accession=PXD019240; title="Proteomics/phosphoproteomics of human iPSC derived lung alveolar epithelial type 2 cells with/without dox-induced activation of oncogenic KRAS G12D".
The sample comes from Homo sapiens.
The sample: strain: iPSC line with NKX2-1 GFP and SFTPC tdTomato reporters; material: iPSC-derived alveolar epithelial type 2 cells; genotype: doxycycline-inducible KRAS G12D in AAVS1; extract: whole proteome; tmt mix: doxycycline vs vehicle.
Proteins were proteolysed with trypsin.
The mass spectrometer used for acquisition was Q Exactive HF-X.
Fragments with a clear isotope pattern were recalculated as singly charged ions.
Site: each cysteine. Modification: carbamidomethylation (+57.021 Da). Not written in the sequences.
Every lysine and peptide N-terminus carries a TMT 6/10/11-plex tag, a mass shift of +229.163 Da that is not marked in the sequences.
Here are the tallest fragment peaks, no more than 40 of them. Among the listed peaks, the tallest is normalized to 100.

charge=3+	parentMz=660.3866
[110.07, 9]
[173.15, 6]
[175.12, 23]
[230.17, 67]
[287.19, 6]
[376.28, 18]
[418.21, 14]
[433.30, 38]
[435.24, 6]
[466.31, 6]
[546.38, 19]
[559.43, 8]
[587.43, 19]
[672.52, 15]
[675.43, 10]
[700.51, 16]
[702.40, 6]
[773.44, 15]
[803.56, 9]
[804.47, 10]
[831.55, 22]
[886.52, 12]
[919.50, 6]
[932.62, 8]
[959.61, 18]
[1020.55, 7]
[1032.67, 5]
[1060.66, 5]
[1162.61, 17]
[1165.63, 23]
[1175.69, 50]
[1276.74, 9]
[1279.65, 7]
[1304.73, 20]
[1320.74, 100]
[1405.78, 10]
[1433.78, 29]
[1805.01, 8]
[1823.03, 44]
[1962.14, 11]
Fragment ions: 376.28 (y(1) +K) | 433.30 (y(2) +G) | 546.38 (y(3) +I) | 675.43 (y(4) +E) | 804.47 (y(5) +E) | 919.50 (y(6) +D) | 1020.55 (y(7) +T) | 1279.65 (y(9) +MQ) | 587.43 (b(1) +K) | 700.51 (b(2) +I) | 831.55 (b(3) +M) | 959.61 (b(4) +Q) | 1060.66 (b(5) +T) | 1175.69 (b(6) +D) | 1304.73 (b(7) +E) | 1433.78 (b(8) +E) | 559.43 (a(1)) | 672.52 (a(2)) | 803.56 (a(3)) | 1032.67 (a(5)) | 1276.74 (a(7)) | 1405.78 (a(8)) | 230.17 (cleaved tag)
First choice: KIMQTDEEIGK
Match confidence: 99%
Next best: n/a
Modified residues: only the fixed ones; Molecular formula: C78[13C]12H154N17[15N]3O26S; Share of listed intensity explained: 57%; Backbone bonds with an ion: 10 of 10; Protein: Dr1-associated corepressor (DRAP1, Q14919); Residues: 19-29; Protein's organism: Homo sapiens